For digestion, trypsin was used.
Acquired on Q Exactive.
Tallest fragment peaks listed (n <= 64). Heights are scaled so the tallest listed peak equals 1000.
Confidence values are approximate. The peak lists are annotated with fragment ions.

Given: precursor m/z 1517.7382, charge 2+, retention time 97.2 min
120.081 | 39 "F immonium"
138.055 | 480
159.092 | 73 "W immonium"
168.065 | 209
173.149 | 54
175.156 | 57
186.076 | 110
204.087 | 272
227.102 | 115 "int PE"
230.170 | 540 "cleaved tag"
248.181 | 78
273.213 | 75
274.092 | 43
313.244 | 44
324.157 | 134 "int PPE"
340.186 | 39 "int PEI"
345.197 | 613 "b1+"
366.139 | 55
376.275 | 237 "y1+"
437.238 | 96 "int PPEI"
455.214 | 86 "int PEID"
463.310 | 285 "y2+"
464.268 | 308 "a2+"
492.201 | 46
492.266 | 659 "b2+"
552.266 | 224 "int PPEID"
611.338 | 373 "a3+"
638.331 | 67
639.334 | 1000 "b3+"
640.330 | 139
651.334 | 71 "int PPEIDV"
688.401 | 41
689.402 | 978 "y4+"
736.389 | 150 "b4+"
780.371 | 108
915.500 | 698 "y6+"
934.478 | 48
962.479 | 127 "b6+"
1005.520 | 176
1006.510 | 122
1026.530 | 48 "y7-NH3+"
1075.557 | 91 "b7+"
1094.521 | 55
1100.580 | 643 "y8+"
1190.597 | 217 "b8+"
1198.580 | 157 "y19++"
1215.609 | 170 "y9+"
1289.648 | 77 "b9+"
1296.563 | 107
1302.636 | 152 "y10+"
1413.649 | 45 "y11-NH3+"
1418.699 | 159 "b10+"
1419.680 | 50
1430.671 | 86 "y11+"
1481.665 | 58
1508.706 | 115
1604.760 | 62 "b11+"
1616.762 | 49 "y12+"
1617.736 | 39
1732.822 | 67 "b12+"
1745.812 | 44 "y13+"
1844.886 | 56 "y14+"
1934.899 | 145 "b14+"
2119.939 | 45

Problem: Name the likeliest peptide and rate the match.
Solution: (tmt)-DFFPPEIDVEWQSN(deam)GQPEPESK(tmt) (high, 99%)

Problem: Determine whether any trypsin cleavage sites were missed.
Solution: No missed cleavages.

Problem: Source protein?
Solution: Ig-like domain-containing protein (A0A8C0M3A1), residues 455 to 476; number of other genes with the same peptide: 2.

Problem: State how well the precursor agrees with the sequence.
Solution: m/z calculated: 1517.7397. Resulting error: -1.0 ppm.